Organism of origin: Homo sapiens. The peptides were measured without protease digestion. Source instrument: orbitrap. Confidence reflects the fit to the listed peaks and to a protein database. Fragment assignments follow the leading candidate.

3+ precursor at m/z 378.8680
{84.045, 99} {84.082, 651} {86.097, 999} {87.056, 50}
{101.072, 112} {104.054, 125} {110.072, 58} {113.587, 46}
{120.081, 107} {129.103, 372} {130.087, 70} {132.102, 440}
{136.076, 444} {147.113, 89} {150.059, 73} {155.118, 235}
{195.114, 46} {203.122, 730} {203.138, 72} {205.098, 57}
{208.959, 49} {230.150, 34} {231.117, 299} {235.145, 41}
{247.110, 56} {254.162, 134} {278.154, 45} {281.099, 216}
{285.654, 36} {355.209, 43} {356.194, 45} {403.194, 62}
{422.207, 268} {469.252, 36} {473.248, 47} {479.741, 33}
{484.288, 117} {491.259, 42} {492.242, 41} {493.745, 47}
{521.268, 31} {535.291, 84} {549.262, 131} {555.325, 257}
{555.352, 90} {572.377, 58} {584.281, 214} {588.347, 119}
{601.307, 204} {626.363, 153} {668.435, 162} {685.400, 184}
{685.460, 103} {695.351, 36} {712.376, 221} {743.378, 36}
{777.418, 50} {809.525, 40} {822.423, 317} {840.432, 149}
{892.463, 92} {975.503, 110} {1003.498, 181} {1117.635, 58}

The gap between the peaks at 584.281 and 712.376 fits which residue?
Observed 128.095, residue mass 128.095, matched to lysine (K).

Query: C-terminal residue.
Leucine or isoleucine, written L/I.

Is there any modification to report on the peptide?
No reportable modification.

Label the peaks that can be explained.
84.05 = immonium Q-17, 84.08 = immonium K-17, 86.10 = immonium L/I, 87.06 = immonium N, 101.07 = immonium Q, 132.10 = y1, 136.08 = immonium Y, 254.16 = b2, 355.21 = b3, 469.25 = b4, 493.75 = b8-17^2, 584.28 = b5, 695.35 = b6-17, 712.38 = b6, 822.42 = b7-18, 840.43 = b7, 975.50 = a8, 1003.50 = b8

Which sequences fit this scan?
RPTNDKQYL, high, 99%

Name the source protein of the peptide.
Guanylate-binding protein 4 (GBP4, Q96PP9), residues 253 to 261.

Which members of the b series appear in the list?
b2, b3, b4, b5, b6, b7 and b8.

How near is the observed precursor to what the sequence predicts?
The error is -0.7 ppm, given a calculated m/z of 378.8683.